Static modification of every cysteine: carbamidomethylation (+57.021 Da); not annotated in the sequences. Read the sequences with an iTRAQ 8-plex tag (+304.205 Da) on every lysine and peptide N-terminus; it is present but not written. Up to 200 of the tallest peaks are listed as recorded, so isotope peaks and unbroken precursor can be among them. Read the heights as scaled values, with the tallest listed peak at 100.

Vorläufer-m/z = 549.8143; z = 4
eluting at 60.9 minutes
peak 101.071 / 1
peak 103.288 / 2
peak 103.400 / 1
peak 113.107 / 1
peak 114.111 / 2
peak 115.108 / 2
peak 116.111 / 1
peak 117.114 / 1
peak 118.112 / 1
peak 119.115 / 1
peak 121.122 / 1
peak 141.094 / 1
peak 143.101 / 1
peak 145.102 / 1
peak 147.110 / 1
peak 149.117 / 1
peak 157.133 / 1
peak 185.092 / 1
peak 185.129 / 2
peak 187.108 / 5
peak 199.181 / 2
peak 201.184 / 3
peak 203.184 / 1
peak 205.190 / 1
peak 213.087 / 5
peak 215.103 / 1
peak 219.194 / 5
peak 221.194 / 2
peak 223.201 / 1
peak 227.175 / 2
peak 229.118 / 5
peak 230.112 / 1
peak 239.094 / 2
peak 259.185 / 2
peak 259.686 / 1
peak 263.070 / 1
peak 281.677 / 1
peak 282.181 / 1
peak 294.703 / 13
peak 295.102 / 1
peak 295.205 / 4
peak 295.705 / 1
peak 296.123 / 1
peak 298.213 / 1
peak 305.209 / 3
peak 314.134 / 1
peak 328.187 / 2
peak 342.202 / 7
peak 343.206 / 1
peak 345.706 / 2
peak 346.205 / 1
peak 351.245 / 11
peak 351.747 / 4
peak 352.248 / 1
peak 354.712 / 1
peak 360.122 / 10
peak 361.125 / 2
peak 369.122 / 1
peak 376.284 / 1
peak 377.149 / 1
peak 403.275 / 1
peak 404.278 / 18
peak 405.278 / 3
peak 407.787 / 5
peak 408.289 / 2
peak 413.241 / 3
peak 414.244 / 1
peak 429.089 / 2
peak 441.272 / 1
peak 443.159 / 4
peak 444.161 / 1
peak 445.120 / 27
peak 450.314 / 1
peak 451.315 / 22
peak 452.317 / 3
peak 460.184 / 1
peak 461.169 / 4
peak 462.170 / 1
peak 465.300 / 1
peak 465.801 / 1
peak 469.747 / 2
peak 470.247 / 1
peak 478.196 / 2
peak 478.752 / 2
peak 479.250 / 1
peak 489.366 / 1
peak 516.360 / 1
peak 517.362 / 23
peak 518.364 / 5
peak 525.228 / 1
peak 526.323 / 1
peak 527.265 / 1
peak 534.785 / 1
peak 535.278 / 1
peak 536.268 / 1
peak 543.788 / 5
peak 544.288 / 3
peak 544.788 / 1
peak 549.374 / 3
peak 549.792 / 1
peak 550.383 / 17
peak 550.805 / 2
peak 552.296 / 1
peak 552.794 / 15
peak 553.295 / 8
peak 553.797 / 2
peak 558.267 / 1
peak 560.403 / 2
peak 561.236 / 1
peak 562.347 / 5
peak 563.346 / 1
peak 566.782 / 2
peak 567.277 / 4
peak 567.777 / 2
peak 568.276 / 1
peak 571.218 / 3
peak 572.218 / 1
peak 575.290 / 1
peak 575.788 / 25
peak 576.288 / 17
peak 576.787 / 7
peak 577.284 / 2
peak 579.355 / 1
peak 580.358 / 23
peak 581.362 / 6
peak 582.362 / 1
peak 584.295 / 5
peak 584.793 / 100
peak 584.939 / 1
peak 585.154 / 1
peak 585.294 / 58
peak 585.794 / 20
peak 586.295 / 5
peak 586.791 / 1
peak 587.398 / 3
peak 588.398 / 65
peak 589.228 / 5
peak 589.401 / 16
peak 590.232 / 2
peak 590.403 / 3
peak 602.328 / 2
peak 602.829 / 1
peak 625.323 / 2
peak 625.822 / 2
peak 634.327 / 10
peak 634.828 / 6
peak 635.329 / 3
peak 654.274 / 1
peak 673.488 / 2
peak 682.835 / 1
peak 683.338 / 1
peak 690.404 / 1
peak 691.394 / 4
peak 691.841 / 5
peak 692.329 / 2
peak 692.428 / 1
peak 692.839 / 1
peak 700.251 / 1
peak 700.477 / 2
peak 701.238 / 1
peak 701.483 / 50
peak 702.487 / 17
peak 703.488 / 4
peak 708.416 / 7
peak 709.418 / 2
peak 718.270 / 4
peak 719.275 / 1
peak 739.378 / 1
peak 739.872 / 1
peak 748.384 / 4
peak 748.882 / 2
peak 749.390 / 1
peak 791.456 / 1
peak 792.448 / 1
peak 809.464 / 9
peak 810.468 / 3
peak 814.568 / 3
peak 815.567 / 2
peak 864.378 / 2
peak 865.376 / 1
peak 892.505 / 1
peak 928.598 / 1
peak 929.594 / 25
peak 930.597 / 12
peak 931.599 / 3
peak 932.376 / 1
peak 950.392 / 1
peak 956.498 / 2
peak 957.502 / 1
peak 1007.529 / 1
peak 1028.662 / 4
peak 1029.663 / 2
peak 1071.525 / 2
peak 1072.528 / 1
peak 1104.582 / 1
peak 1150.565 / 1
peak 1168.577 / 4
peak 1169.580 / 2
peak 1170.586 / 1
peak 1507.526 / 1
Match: VLALLDVPDM(+15.99)TQEK, very high, 99%
Molecular formula: C83[13C]14H166N22[15N]2O30S
Monoisotopic mass: 2195.2333 Da
Explained intensity: 80%
Bond coverage: 13 of 13
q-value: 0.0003
Protein match: Golgi-resident adenosine 3',5'-bisphosphate 3'-phosphatase (Bpnt2, D4AD37)
Protein positions: 271-284
Residues whose order the peaks leave open: none
Explained peaks: 451.32 (y1), 580.36 (y2), 708.42 (y3), 354.71 (y3++), 809.46 (y4), 956.50 (y5), 478.75 (y5++), 1071.53 (y6), 536.27 (y6++), 1168.58 (y7), 584.79 (y7++), 634.33 (y8++), 691.84 (y9++), 748.38 (y10++), 404.28 (b1), 517.36 (b2), 588.40 (b3), 701.48 (b4), 814.57 (b5), 929.59 (b6), 1028.66 (b7), 562.35 (y2-H2O), 281.68 (y2-H2O++), 690.40 (y3-H2O), 691.39 (y3-NH3), 345.71 (y3-H2O++), 791.46 (y4-H2O), 892.51 (y5-CH4SO), 469.75 (y5-H2O++), 1007.53 (y6-CH4SO), 527.27 (y6-H2O++), 1104.58 (y7-CH4SO), 1150.57 (y7-H2O), 552.79 (y7-CH4SO++), 575.79 (y7-H2O++), 602.33 (y8-CH4SO++), 625.32 (y8-H2O++), 682.84 (y9-H2O++), 739.38 (y10-H2O++), 376.28 (a1), 489.37 (a2), 560.40 (a3), 673.49 (a4), 157.13 (int(LA-CO)), 185.09 (int(PD-CO)), 185.13 (int(LA)), 187.11 (int(DV-CO)), 199.18 (int(LL-CO)), 213.09 (int(PD)), 215.10 (int(DV)), 227.18 (int(LL)), 229.12 (int(LD)), 230.11 (int(TQ)), 263.07 (int(DM(+15.99))), 298.21 (int(LAL)), 328.19 (int(LDV)), 342.20 (int(LLD)), 360.12 (int(PDM(+15.99))), 377.15 (int(M(+15.99)TQ)), 413.24 (int(ALLD)), 441.27 (int(LLDV)), 461.17 (int(PDM(+15.99)T)), 589.23 (int(PDM(+15.99)TQ)), 718.27 (int(PDM(+15.99)TQE)), 101.07 (imm(Q)), 305.21 (intact tag), 113.11 (reporter), 114.11 (reporter), 115.11 (reporter), 116.11 (reporter), 117.11 (reporter), 118.11 (reporter), 119.12 (reporter), 121.12 (reporter), 343.21 (int(LLD) 13C), 346.21 (y3-H2O++ 13C), 361.13 (int(PDM(+15.99)) 13C), 405.28 (b1 13C), 414.24 (int(ALLD) 13C), 452.32 (y1 13C), 462.17 (int(PDM(+15.99)T) 13C), 470.25 (y5-H2O++ 13C), 479.25 (y5++ 13C), 518.36 (b2 13C), 553.30 (y7-CH4SO++ 13C), 553.80 (y7-CH4SO++ 13C2), 563.35 (y2-H2O 13C), 576.29 (y7-H2O++ 13C), 576.79 (y7-H2O++ 13C2), 577.28 (y7-H2O++ 13C3), 581.36 (y2 13C), 582.36 (y2 13C2), 585.29 (y7++ 13C), 585.79 (y7++ 13C2), 586.30 (y7++ 13C3), 589.40 (b3 13C), 590.23 (int(PDM(+15.99)TQ) 13C), 590.40 (b3 13C2), 602.83 (y8-CH4SO++ 13C), 625.82 (y8-H2O++ 13C), 634.83 (y8++ 13C), 635.33 (y8++ 13C2), 683.34 (y9-H2O++ 13C), 702.49 (b4 13C), 703.49 (b4 13C2), 709.42 (y3 13C), 719.28 (int(PDM(+15.99)TQE) 13C), 739.87 (y10-H2O++ 13C), 748.88 (y10++ 13C), 749.39 (y10++ 13C2), 792.45 (y4-H2O 13C), 810.47 (y4 13C), 815.57 (b5 13C), 930.60 (b6 13C), 931.60 (b6 13C2), 957.50 (y5 13C), 1029.66 (b7 13C), 1072.53 (y6 13C), 1169.58 (y7 13C), 1170.59 (y7 13C2)

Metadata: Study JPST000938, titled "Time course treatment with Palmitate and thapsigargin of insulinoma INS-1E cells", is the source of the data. The sample material stems from Rattus rattus. Sample conditions: material: INS-1E insulinoma cells; strain: INS-1E. The protease used was trypsin. Acquired on LTQ Orbitrap Velos with HCD.